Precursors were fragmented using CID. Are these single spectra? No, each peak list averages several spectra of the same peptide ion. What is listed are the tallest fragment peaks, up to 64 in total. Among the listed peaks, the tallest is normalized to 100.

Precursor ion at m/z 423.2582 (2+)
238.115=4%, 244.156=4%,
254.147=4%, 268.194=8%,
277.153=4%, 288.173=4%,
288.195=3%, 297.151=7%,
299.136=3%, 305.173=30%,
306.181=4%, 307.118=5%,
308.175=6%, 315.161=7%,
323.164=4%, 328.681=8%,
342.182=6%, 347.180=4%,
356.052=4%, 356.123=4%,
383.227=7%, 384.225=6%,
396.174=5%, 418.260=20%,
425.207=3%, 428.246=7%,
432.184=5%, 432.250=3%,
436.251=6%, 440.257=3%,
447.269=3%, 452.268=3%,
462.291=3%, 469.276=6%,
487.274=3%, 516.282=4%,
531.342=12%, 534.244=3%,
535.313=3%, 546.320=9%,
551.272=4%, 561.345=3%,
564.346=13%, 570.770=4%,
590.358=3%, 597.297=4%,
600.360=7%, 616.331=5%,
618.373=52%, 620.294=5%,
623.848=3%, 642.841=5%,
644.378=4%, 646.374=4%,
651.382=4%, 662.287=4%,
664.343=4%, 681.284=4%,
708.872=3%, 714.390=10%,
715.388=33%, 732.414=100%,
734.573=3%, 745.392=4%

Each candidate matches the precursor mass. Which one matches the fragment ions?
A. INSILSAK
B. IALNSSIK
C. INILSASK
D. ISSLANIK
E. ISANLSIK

Candidate A.

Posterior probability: 99%
Assignments: 732.414 is y7; 618.373 is y6; 715.388 is y7-NH3; 418.260 is y4; 531.342 is y5; 428.246 is b4; 600.360 is y6-H2O; 315.161 is b3; 297.151 is b3-H2O